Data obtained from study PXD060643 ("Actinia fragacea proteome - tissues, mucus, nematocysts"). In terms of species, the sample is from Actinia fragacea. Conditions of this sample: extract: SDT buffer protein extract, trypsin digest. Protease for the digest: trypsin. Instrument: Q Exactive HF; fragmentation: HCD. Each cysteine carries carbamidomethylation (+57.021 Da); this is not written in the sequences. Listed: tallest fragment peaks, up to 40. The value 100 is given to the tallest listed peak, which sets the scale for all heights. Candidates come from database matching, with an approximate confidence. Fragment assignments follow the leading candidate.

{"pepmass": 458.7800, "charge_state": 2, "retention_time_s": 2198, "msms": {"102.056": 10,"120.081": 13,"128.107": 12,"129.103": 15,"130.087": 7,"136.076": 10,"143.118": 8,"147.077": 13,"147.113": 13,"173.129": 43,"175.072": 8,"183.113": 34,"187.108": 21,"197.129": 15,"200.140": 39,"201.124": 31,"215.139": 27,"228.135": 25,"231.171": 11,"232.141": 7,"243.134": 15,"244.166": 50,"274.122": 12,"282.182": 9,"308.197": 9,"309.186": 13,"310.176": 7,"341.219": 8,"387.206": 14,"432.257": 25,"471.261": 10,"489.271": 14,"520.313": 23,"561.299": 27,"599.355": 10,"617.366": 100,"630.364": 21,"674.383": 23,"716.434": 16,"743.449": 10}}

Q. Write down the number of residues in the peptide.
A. 8 residues long.

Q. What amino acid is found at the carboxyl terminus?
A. That is lysine (K).

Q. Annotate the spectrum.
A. y1-H2O+ (129.103), y1-NH3+ (130.087), imm Y (136.076), y1+ (147.113), a2+ (173.129), b2-H2O+ (183.113), b2+ (201.124), b3-H2O+ (282.182), int. PPL (308.197), y5++ (309.186), y2+ (310.176), int. PPLY (471.261), y4+ (520.313), y5+ (617.366), y6+ (716.434)

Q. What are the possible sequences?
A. VTVPPLYK
Confidence: 0.99

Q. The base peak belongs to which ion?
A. Identity of m/z 617.366: y5+ - the last 5 residues (PPLYK), charge 1+.

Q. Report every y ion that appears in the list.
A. y1, y2, y4, y5 and y6.

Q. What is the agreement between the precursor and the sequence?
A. From the calculated m/z, 458.7788, an error of +2.7 ppm follows.

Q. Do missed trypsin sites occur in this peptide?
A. No missed sites.